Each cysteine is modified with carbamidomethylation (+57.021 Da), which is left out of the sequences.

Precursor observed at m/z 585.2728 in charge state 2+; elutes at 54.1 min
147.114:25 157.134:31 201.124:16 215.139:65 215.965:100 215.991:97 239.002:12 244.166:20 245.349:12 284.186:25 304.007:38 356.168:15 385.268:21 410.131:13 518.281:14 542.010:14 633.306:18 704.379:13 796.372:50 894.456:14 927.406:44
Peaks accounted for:
y_1: 147.114
y_4: 518.281
y_5: 633.306
y_6: 796.372
y_7: 927.406
b_3-H2O: 356.168
a_2: 215.139
Candidates:
1. EIMYDLEEK, 99%
Modified residues: none | Elemental formula: C51H80N10O19S | Backbone bonds with an ion: 5 of 8 | Species: Danio rerio | Measured neutral mass: 1168.531 Da

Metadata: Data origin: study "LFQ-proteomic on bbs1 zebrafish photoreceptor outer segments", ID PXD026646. Sample origin: Danio rerio. Recorded for this sample: material: photoreceptor outer segments (retina); genotype: bbs1 knockout; time: adult, 5 months; extract: sucrose gradient enriched outer segments. Proteins were cut into peptides with trypsin. Instrument and fragmentation method: Q Exactive HF, HCD.